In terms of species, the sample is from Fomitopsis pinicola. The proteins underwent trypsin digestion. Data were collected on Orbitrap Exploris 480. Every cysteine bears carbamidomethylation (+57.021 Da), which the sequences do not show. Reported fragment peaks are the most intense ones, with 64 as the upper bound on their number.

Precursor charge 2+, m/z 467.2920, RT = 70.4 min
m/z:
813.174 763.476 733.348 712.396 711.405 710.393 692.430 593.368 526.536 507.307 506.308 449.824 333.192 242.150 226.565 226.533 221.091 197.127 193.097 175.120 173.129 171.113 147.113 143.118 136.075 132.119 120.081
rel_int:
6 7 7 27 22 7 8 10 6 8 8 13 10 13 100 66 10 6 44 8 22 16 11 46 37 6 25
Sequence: GLAVFSVIK
Posterior probability: 98%
Theoretical neutral mass: 932.5695 Da | Cleavages seen: 4 of 8 | Measured neutral mass: 932.569 Da | Residues whose order the peaks leave open: G1-L2, F5-I8
What each peak is:
143.118,a2+
120.081,imm. F
171.113,b2+
242.150,b3+
147.113,y1+
593.368,y5+
692.430,y6+
763.476,y7+